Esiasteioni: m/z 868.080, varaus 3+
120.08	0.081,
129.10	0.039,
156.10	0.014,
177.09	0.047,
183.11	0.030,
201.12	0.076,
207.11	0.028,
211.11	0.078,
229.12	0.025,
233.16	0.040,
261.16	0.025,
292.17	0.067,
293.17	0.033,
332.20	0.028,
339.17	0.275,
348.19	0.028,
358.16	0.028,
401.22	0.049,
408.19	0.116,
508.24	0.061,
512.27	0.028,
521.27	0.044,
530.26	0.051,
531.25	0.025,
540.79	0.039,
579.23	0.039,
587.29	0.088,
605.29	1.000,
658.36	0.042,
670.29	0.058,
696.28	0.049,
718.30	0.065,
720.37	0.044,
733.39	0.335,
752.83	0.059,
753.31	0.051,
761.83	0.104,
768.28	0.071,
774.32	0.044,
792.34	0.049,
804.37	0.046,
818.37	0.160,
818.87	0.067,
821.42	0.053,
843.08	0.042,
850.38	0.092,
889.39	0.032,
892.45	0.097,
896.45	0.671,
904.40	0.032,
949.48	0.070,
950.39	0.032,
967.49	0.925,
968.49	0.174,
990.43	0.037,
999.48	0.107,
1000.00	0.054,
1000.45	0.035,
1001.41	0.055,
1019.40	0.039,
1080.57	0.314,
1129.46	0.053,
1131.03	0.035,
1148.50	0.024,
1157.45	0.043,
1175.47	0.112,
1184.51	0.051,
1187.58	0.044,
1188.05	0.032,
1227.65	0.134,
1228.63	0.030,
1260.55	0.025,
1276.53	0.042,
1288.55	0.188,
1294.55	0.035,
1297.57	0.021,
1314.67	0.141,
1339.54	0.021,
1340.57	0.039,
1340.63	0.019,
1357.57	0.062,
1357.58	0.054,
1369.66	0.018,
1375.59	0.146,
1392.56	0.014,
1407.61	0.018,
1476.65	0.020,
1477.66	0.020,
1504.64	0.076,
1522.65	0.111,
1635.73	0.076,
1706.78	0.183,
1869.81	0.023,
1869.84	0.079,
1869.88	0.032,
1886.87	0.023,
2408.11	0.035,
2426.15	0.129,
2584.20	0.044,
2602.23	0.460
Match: AGEALYALGAYFATTTT[Phospho]PVT[Phospho]PAKK
Match probability: 0.70
Interpreted peaks: [(605.29, "b6"), (1080.57, "b11 or b20(2+)"), (818.37, "a9"), (1375.59, "y12"), (1227.65, "b12"), (1522.65, "y13"), (999.48, "y18(2+)"), (761.83, "y13(2+)"), (587.29, "b6-18"), (120.08, "F immonium"), (1504.64, "y13-18"), (1001.41, "y8"), (1357.58, "y12-18"), (792.34, "b16-18(2+)"), (658.36, "b7-18"), (843.08, "b17-98(2+)")]

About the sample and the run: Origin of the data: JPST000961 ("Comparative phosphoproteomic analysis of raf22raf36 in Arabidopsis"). Species sampled: Arabidopsis thaliana. Digestion of the proteins employed trypsin. Data were collected on TripleTOF 5600. Fragment tolerance: 0.5 m/z.